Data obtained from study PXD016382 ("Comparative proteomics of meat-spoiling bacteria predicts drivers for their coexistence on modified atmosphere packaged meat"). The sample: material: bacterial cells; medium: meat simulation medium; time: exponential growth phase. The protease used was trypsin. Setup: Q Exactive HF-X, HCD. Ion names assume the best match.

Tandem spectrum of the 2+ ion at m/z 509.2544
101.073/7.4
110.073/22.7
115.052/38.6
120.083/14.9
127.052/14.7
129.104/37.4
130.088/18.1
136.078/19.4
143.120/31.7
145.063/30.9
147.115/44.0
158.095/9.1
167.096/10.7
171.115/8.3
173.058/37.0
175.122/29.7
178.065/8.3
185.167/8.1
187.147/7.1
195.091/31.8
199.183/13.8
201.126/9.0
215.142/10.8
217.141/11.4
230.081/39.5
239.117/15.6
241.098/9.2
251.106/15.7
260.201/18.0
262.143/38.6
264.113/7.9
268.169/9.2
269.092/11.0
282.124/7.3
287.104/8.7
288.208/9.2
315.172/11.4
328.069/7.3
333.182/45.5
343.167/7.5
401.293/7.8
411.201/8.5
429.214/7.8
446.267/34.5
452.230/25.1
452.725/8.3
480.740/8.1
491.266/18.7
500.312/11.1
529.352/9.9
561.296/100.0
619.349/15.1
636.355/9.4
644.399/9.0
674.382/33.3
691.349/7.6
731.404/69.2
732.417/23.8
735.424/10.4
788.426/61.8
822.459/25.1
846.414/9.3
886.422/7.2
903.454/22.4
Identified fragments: 147.115 is y1; 262.143 is y2; 333.182 is y3; 446.267 is y4; 561.296 is y5; 674.382 is y6; 731.404 is y7; 788.426 is y8; 903.454 is y9; 452.230 is y9++; 480.740 is y10++; 115.052 is b2; 230.081 is b3; 287.104 is b4; 129.104 is y1-H2O; 130.088 is y1-NH3; 315.172 is y3-H2O; 886.422 is y9-NH3; 269.092 is b4-H2O; 143.120 is int(GL-CO); 145.063 is int(GN(+0.98)-CO); 171.115 is int(GL); 173.058 is int(GN(+0.98)); 343.167 is int(N(+0.98)GGL)
Candidates:
#1 GGN(+0.98)GGLDLADK [99%]
PTMs: deamidation on N3; Monoisotopic mass: 1016.4775 Da; Mass error: +16.5 ppm; Explained intensity: 60%; Protein's organism: Brochothrix thermosphacta; Measured neutral mass: 1016.494 Da; Residues whose order the peaks leave open: none